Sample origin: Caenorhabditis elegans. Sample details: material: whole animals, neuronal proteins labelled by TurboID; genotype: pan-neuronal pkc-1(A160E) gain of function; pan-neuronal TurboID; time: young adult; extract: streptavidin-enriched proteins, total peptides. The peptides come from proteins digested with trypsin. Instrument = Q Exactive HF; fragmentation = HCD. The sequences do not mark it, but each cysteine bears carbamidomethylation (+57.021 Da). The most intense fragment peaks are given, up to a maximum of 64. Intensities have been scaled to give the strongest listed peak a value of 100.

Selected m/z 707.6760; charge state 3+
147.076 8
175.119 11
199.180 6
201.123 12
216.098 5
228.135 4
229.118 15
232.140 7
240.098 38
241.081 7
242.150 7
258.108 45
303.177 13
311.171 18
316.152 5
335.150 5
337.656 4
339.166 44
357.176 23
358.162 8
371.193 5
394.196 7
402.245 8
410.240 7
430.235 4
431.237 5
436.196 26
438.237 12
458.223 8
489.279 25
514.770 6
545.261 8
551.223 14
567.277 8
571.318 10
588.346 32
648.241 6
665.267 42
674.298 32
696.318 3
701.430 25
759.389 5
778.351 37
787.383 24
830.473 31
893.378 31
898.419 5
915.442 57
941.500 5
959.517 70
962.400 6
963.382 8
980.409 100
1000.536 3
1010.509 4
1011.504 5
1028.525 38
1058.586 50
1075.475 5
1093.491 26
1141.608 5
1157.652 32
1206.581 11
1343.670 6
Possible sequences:
1) KETADELQLLSDLNDTCR: almost certain, 99%
Modifications: only the fixed ones
Error: +0.3 ppm
Explained intensity: 53%
Bond coverage: 14 of 17
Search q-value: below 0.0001
Protein: TOM1-like protein 2 (tmyb-1, Q95QX5)
Organism: Caenorhabditis elegans
Observed mass: 2120.006 Da
Matched peaks: 175.119 y1+ | 201.123 internal LS | 228.135 internal LN | 229.118 internal DL | 242.150 internal LQ | 316.152 internal LSD | 335.150 y2+ | 337.656 b6++ | 358.162 internal DEL | 371.193 internal ELQ | 394.196 b7++ | 430.235 b4+ | 436.196 y3+ | 458.223 b8++ | 514.770 b9++ | 545.261 b5+ | 551.223 y4+ | 648.241 y5-NH3+ | 665.267 y5+ | 674.298 b6+ | 759.389 a7+ | 778.351 y6+ | 787.383 b7+ | 893.378 y7+ | 898.419 b8-NH3+ | 915.442 b8+ | 962.400 y8-H2O+ | 963.382 y8-NH3+ | 980.409 y8+ | 1000.536 a9+ | 1010.509 b9-H2O+ | 1011.504 b9-NH3+ | 1028.525 b9+ | 1075.475 y9-H2O+ | 1093.491 y9+ | 1141.608 b10+ | 1206.581 y10+ | 1343.670 b12+